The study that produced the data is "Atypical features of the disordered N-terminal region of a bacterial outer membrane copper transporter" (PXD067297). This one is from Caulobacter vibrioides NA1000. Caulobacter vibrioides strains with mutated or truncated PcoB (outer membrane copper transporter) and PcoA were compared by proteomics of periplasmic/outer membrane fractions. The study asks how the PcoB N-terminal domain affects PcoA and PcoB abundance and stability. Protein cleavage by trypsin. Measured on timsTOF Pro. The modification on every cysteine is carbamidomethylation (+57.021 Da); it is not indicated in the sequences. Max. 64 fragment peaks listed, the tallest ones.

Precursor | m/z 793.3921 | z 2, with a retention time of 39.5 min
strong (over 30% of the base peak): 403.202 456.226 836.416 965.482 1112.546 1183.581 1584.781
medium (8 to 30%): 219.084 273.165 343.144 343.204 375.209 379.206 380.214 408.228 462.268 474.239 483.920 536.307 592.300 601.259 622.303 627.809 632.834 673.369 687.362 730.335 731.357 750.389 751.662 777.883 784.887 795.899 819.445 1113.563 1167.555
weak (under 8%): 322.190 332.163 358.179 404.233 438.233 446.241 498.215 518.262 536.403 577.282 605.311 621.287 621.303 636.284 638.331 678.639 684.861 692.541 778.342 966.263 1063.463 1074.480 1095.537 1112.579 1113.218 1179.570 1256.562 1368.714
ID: MSLAAFQSNTGVGFR
Posterior probability: 0.99
Molecular formula: C69H108N20O21S | Intensity explained: 41% | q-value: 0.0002 | From protein: TonB-dependent receptor (CCNA_00210, A0A0H3C4Q2) | Taxon: Caulobacter vibrioides | Precursor neutral mass: 1584.770 Da
Ions assigned: 456.226 (b5-H2O); 1112.546 (y10); 965.482 (y9); 1183.581 (y11); 403.202 (b4); 474.239 (b5); 379.206 (y3); 750.389 (y7); 784.887 (precursor-NH3++); 375.209 (a4); 731.357 (b7-H2O); 592.300 (y11++); 219.084 (b2); 627.809 (y12++); 446.241 (a5); 518.262 (y5-NH3); 332.163 (b3); 621.303 (b6); 322.190 (y2); 1095.537 (y10-NH3)